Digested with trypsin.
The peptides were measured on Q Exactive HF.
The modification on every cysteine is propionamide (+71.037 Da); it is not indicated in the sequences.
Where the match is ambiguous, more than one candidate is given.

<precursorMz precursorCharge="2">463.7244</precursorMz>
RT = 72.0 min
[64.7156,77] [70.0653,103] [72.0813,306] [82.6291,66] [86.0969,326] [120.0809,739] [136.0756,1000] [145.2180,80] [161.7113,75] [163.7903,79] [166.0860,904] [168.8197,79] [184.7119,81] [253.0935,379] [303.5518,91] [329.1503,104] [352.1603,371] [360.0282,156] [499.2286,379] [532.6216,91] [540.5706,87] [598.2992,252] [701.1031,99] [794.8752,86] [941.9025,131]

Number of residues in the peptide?
7 residues.

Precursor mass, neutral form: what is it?
That works out to 925.434 Da: (m/z − 1.00728) × 2.

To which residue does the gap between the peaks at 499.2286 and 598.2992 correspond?
Gap 99.0706: valine (V), residue mass 99.0684.

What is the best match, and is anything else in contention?
DHVFVYF (prob. 0.98)

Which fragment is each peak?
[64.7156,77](unassigned) [70.0653,103](unassigned) [72.0813,306](immonium V) [82.6291,66](unassigned) [86.0969,326](unassigned) [120.0809,739](immonium F) [136.0756,1000](immonium Y) [145.2180,80](unassigned) [161.7113,75](unassigned) [163.7903,79](unassigned) [166.0860,904](y1) [168.8197,79](unassigned) [184.7119,81](unassigned) [253.0935,379](b2) [303.5518,91](unassigned) [329.1503,104](y2) [352.1603,371](b3) [360.0282,156](unassigned) [499.2286,379](b4) [532.6216,91](unassigned) [540.5706,87](unassigned) [598.2992,252](b5) [701.1031,99](unassigned) [794.8752,86](unassigned) [941.9025,131](unassigned)

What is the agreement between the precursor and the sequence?
From the calculated m/z, 463.7240, an error of +0.9 ppm follows.